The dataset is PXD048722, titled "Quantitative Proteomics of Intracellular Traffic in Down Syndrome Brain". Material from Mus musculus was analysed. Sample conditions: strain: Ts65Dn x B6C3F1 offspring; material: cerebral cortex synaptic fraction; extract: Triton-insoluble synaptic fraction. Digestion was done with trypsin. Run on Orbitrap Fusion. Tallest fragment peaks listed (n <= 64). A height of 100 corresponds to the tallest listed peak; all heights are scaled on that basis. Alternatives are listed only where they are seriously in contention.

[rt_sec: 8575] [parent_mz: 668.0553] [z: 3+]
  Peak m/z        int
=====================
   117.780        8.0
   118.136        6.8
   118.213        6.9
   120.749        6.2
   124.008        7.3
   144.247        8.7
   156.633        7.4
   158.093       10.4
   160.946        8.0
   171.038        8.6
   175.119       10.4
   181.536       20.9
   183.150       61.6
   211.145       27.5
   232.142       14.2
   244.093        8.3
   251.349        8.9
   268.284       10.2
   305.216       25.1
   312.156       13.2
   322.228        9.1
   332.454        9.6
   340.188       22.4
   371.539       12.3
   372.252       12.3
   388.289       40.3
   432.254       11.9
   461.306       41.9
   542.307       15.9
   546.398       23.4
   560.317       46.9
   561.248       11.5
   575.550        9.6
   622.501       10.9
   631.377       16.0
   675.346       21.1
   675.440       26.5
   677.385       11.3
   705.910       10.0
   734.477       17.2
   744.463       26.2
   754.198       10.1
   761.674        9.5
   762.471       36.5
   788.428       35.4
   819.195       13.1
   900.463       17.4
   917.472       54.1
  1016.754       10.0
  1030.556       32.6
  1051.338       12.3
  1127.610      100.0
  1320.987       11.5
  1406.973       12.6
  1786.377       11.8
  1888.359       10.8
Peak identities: 175.119 [y1]; 232.142 [y2]; 432.254 [y4]; 560.317 [y5]; 675.346 [y6]; 788.428 [y7]; 917.472 [y8]; 1030.556 [y9]; 1127.610 [y10]; 546.398 [b2]; 675.440 [b3]; 762.471 [b4]; 158.093 [y1-NH3]; 542.307 [y5-H2O]; 744.463 [b4-H2O]; 734.477 [a4]; 183.150 [LP-CO internal]; 211.145 [LP internal]; 244.093 [DQ internal]; 340.188 [PIE internal]; 305.216 [cleaved tag]
Peptide call: IK[+304.2071]ESLPIELDQLSGR, probability 99%
Modified residues: a TMTpro tag on K2; Formula: C82[13C]7H153N21[15N]2O28; Precursor mass error: +0.5 ppm; Intensity explained: 59%; Bonds covered: 12 of 14; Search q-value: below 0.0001; Species: Mus musculus; Measured neutral mass: 2001.144 Da; Order taken from the database: I1-K2, L12-S13